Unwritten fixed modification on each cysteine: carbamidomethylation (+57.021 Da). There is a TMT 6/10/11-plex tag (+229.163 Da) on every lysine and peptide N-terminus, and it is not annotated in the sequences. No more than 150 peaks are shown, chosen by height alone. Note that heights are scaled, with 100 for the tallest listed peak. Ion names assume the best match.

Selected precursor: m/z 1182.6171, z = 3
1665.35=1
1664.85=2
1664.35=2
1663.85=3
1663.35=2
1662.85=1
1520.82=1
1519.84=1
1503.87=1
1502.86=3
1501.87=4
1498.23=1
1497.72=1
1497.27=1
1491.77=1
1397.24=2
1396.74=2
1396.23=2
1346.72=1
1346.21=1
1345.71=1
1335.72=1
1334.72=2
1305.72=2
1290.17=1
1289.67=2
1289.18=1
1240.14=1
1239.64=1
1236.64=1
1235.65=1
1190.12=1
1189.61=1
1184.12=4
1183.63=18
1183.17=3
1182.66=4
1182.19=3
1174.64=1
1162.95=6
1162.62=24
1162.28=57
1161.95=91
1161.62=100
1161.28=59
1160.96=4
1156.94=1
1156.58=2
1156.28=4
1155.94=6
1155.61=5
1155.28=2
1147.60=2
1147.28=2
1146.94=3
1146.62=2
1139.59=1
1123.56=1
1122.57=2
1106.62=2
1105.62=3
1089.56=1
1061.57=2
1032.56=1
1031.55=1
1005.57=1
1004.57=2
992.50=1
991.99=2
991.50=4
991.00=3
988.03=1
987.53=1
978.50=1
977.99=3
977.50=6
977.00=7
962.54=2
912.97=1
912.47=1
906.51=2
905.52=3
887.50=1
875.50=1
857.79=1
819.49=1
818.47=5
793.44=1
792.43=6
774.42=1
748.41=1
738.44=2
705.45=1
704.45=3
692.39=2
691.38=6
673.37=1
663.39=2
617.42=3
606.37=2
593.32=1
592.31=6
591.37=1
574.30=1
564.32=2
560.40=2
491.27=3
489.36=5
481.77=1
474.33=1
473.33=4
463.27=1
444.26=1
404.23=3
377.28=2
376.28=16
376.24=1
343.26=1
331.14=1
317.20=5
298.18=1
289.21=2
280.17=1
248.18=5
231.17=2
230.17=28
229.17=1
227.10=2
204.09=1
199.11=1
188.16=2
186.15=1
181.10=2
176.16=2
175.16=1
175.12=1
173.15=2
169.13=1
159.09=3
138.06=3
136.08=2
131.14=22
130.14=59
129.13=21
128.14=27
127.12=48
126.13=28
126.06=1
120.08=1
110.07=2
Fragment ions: 376.28: y1 +K | 489.36: y2 +L | 560.40: y3 +A | 617.42: y4 +G | 704.45: y5 +S | 1004.57: y7 +WN | 1105.62: y8 +T | 1501.87: y12 | 317.20: b1 +S | 404.23: b2 +S | 491.27: b3 +S | 592.31: b4 +T | 691.38: b5 +V | 792.43: b6 +T | 905.52: b7 +L | 962.54: b8 +G | 1122.57: b9 +C | 1235.65: b10 +L | 1334.72: b11 +V | 574.30: b4-H2O | 673.37: b5-H2O | 774.42: b6-H2O | 887.50: b7-H2O | 289.21: a1 | 376.24: a2 | 463.27: a3 | 564.32: a4 | 663.39: a5 | 1161.28: p-CH4SO^3 | 280.17: internal-PVT-H2O | 298.18: internal-PVT | 331.14: internal-LGC | 136.08: imm Y | 159.09: imm W | 230.17: cleaved tag | 126.13: tag reporter | 127.12: tag reporter | 128.14: tag reporter | 129.13: tag reporter | 130.14: tag reporter | 131.14: tag reporter | 231.17: cleaved tag+i | 377.28: y1+i | 593.32: b4+i | 692.39: b5+i | 705.45: y5+i | 793.44: b6+i | 906.51: b7+i | 1005.57: y7+i | 1106.62: y8+i | 1123.56: b9+i | 1161.62: p-CH4SO^3+i | 1161.95: p-CH4SO^3+2i | 1162.28: p-CH4SO^3+3i | 1236.64: b10+i | 1335.72: b11+i | 1502.86: y12+i | 1503.87: y12+2i
Call: SSSTVTLGCLVSSYM(ox)PEPVTVTWNSGALK
Conf.: very high
Formula: C150[13C]8H255N35[15N]2O50S2
Precursor error: +2.7 ppm
Intensity explained: 75%
Bond coverage: 19 of 28
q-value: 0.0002
Order not shown by the fragments: S12-E17, P18-V21, W23-N24

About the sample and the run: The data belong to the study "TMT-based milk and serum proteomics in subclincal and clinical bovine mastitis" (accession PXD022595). Species: Bos taurus. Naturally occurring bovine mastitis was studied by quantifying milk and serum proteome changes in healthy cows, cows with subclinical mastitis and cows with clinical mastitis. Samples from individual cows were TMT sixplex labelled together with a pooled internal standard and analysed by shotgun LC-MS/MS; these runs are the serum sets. Sample conditions: material: serum. enzyme=trypsin. The instrument in this experiment was Q Exactive.